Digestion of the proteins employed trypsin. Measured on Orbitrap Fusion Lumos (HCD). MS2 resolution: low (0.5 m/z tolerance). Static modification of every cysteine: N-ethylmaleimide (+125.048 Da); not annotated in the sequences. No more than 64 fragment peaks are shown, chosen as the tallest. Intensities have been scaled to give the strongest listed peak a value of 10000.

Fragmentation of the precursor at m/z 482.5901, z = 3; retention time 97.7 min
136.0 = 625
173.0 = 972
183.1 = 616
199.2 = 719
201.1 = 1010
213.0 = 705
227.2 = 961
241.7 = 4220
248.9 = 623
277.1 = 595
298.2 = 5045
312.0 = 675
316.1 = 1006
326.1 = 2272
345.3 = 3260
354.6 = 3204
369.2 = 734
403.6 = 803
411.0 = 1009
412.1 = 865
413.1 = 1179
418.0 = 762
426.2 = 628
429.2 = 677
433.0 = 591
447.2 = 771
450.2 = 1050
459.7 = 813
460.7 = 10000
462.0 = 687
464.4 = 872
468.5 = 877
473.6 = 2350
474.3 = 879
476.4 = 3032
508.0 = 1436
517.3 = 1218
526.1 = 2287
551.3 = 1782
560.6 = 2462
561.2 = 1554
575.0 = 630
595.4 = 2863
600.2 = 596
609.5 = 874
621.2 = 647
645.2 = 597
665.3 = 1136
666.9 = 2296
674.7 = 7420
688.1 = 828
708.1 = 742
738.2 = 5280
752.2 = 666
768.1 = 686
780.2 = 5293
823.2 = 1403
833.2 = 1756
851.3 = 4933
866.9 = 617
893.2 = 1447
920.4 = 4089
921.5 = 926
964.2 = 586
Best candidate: PCSLPDILHGLR - 99%
Modifications: only the fixed ones
Precursor error: -0.8 ppm
Intensity explained: 63%
Bonds covered: 8 of 11
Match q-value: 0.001
Order taken from the database: P5-D6, G10-R12
Peak annotations:
* 173.0 = y3++
* 241.7 = y4++
* 298.2 = y5++ or a2
* 326.1 = b2
* 345.3 = y3
* 354.6 = y6++
* 413.1 = b3
* 426.2 = b7++
* 460.7 = y8++
* 473.6 = b8-H2O++
* 476.4 = precursor-H2O+++
* 517.3 = y9++
* 526.1 = b4
* 551.3 = b9++
* 560.6 = y10++
* 595.4 = y5
* 674.7 = y11++
* 738.2 = b6
* 833.2 = b7-H2O
* 851.3 = b7
* 920.4 = y8
* 921.5 = y8 isotope